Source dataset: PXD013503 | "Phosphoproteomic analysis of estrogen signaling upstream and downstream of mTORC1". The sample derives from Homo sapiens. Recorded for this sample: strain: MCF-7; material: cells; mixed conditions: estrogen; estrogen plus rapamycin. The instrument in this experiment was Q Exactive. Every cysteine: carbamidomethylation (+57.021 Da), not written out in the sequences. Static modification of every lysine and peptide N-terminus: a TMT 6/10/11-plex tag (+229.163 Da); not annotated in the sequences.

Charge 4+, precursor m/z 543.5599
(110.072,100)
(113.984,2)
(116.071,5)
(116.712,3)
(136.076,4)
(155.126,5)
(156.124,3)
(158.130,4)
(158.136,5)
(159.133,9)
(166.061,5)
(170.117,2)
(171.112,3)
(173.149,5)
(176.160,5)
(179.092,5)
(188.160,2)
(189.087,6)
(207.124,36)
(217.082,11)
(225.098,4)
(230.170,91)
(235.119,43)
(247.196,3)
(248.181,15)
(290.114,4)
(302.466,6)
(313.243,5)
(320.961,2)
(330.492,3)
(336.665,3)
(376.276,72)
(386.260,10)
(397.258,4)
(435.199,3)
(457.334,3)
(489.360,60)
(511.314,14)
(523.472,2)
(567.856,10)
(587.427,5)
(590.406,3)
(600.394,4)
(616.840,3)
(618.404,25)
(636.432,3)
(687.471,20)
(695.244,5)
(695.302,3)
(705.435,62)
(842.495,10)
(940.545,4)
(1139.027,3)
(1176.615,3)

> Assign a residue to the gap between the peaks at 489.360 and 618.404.
The interval measures 129.044 and matches glutamate (E), residue mass 129.043.

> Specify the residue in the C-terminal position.
K, lysine.

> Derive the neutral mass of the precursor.
In daltons, 2170.210, from (m/z − 1.00728) × 4.

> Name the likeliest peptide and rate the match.
1. KHS(ph)LDLPHSELK (0.99)

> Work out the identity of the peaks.
y1 376.276
y2 489.360
y3 618.404
y4 705.435
y5 842.495
b1 587.427
b6^2 616.840
y3-H2O 600.394
b3-H3PO4^2 397.258
b5-H3PO4^2 511.314
b6-H3PO4^2 567.856
internal-SE-CO 189.087
internal-PH-CO 207.124
internal-SE 217.082
internal-HS 225.098
internal-PH 235.119
imm. H 110.072
whole tag 230.170

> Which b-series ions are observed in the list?
b1 and b6.

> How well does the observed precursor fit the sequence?
By calculation the m/z is 543.5603, which means an error of -0.7 ppm.

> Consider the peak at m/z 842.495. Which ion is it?
m/z 842.495 corresponds to y5, i.e. the last 5 residues (HSELK), charge 1+.